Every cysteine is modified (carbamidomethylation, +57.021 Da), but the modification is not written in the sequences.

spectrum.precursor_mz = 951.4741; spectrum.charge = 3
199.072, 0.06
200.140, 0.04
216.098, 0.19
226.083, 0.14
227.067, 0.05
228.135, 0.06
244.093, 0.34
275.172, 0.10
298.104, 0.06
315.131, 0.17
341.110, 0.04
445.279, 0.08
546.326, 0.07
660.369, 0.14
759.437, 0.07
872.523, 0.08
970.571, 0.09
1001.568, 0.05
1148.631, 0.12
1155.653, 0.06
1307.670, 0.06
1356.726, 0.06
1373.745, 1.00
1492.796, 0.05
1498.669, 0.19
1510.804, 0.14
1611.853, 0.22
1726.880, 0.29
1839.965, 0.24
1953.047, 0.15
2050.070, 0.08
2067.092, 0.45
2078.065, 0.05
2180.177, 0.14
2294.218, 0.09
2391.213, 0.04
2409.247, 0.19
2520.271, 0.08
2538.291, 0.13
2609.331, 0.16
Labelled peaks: 275.172 is y3, 445.279 is y5, 546.326 is y6, 660.369 is y7, 759.437 is y8, 872.523 is y9, 1001.568 is y10, 1148.631 is y11, 1373.745 is y13, 1510.804 is y14, 1611.853 is y15, 1726.880 is y16, 1839.965 is y17, 1953.047 is y18, 2067.092 is y19, 2180.177 is y20, 2294.218 is y21, 2409.247 is y22, 2538.291 is y23, 2609.331 is y24, 244.093 is b2, 315.131 is b3, 200.140 is y2-H2O, 1356.726 is y13-NH3, 1492.796 is y14-H2O, 2050.070 is y19-NH3, 2520.271 is y23-H2O, 226.083 is b2-H2O, 227.067 is b2-NH3, 298.104 is b3-NH3, 216.098 is a2, 228.135 is NI internal
Putative IDs:
1. NEAEDNINLIDTHPQFELVNTGLGAK	almost certain
Elemental formula: C123H194N34O44
Calculated monoisotopic mass: 2851.3988 Da
Error: +0.6 ppm
Share of listed intensity explained: 90%
Backbone bonds with an ion: 20 of 25
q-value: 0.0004
Residues whose order the peaks leave open: N1-E2, P14-Q15, G22-L23, G24-K26

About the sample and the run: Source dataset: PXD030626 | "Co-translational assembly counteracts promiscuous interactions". Derived from Saccharomyces cerevisiae. The sample: material: affinity pull-down eluate. Proteins were proteolysed with trypsin. MS/MS acquired on Orbitrap Fusion Lumos. Multiply charged fragments may be listed at their singly charged m/z, since the data were charge-deconvoluted.